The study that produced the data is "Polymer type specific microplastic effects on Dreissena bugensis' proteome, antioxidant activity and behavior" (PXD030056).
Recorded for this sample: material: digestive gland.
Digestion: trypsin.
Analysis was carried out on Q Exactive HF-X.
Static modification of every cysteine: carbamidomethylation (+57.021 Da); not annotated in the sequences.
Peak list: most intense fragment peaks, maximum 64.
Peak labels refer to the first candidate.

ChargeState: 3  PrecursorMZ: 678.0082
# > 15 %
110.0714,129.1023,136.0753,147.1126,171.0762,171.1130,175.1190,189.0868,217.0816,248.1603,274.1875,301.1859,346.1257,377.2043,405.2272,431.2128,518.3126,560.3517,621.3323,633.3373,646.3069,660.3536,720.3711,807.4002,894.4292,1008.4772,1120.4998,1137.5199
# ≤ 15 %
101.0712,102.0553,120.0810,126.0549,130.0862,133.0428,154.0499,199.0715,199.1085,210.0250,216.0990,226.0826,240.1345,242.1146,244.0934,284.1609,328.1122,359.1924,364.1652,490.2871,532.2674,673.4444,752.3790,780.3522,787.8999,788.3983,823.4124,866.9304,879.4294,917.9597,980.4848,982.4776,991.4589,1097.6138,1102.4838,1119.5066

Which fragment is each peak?
175.12 y1, 560.35 y5, 673.44 y6, 621.33 y11++, 752.38 y13++, 787.90 y14++, 823.41 y15++, 866.93 y16++, 199.11 b2, 780.35 b15++, 171.11 a2, 101.07 immonium Q, 102.06 immonium E, 110.07 immonium H, 120.08 immonium F, 788.40 y14++ isotope

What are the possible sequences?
{"TPTSAAFDSQESHISVAKR": "99%"}
Likely also present: SEENSSSDLMVR (2+, m/z 677.30): 217.08 b2, 274.19 y2, 346.13 b3, 405.23 y3, 518.31 y4, 633.34 y5, 720.37 y6, 807.40 y7, 894.43 y8, 1008.48 y9, 1137.52 y10